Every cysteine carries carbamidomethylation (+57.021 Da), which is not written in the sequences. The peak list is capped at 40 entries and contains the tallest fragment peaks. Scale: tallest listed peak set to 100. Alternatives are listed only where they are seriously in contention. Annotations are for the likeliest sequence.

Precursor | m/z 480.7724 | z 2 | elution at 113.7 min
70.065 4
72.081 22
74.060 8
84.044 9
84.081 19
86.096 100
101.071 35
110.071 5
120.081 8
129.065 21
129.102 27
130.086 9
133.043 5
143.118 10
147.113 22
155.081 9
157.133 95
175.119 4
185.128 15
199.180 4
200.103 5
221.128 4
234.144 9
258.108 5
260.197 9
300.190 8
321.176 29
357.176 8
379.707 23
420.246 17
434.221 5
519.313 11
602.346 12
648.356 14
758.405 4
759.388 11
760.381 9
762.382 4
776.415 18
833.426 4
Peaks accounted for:
147.113	y(1) +K
234.144	y(2) +S
321.176	y(3) +S
420.246	y(4) +V
519.313	y(5) +V
648.356	y(6) +E
776.415	y(7) +Q
185.128	b(2) +AI
129.102	y(1)-H2O
130.086	y(1)-NH3
758.405	y(7)-H2O
759.388	y(7)-NH3
379.707	y(7)-H2O++
157.133	a(2)
258.108	int. QE
357.176	int. QEV
72.081	V immonium
84.044	E-H2O immonium
84.081	K-NH3 immonium
86.096	L/I immonium
101.071	Q immonium
Best candidate: AIQEVVSSK
Probability correct: 0.99
Elemental formula: C41H73N11O15
Precursor mass error: +1.5 ppm
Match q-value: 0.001
Neutral mass: 959.530 Da
Order not fixed by the main ion series: A1-I2

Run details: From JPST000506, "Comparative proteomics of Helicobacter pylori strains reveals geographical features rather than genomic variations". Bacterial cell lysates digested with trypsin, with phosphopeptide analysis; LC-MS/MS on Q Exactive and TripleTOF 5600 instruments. Sample conditions: organism: Helicobacter pylori. Digestion was done with trypsin.